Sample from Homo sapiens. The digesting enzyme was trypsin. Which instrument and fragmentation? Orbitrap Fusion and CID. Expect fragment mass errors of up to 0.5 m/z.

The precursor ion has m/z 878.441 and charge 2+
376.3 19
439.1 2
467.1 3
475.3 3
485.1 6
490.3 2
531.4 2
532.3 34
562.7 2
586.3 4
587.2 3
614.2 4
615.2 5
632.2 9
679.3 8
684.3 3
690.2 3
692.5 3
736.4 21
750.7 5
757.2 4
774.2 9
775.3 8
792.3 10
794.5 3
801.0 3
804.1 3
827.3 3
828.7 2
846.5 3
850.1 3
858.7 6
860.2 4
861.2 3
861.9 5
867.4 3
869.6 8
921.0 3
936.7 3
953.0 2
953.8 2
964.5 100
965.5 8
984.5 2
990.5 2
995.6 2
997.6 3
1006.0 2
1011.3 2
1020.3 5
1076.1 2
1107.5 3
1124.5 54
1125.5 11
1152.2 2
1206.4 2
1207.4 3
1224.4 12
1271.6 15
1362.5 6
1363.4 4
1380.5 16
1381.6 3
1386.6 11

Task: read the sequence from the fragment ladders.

The precursor, m/z 878.441 with charge state 2+, has neutral mass 1754.867 Da.

Stepping through the y ions from the C-terminus, beginning from water plus a proton (19.018):
y1 376.3: +357.3 = K(+229.16)
y2 475.3: +99.0 = V
y3 532.3: +57.0 = G
y4 679.3: +147.0 = F
y5 736.4: +57.1 = G
y6 867.4: +131.0 = M
y7 964.5: +97.1 = P
y8 1124.5: +160.0 = C(+57.02)
y9 1271.6: +147.1 = F
y10 1386.6: +115.0 = D
Delta (MH+ - last y): 369.3 = a gap that this step does not resolve

b-ion ladder, read starting at the N-terminus, from a single proton (1.007):
b? 485.1: +484.1 = a gap that this step does not resolve
b? 632.2: +147.1 = F
b? 792.3: +160.1 = C(+57.02)
b? 1020.3: +228.0 = a gap, perhaps D + L/I, or E + V, or M + P, or N + N
b? 1224.4: +204.1 = a gap, perhaps F + G, or G + M(+15.99)
b? 1380.5: +156.1 = a gap, perhaps R, or G + V
The whole peptide (MH+ - H2O) lies 357.4 above the last b ion, matching K(+229.16)

Together the steps give <369.3>DFC(cam)PMGFGVK(tmt), with each open stretch written as its mass.

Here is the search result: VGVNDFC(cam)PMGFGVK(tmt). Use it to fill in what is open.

369.3: VGVN, 369.201 by calculation
The whole peptide comes to 1754.869 Da, against 1754.867 measured.

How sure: confident, 99%
Ion assignments: {"376.3": "y1", "467.1": "b5-H2O", "475.3": "y2", "485.1": "b5", "532.3": "y3", "562.7": "y8 2+", "614.2": "b6-H2O", "615.2": "b6-NH3", "632.2": "b6", "679.3": "y4", "736.4": "y5", "774.2": "b7-H2O", "792.3": "b7", "867.4": "y6", "869.6": "precursor-H2O 2+", "964.5": "y7", "965.5": "y7 13C", "1020.3": "b9", "1107.5": "y8-NH3", "1124.5": "y8", "1125.5": "y8 13C", "1206.4": "b11-H2O", "1207.4": "b11-NH3", "1224.4": "b11", "1271.6": "y9", "1362.5": "b13-H2O", "1380.5": "b13", "1381.6": "b13 13C", "1386.6": "y10"}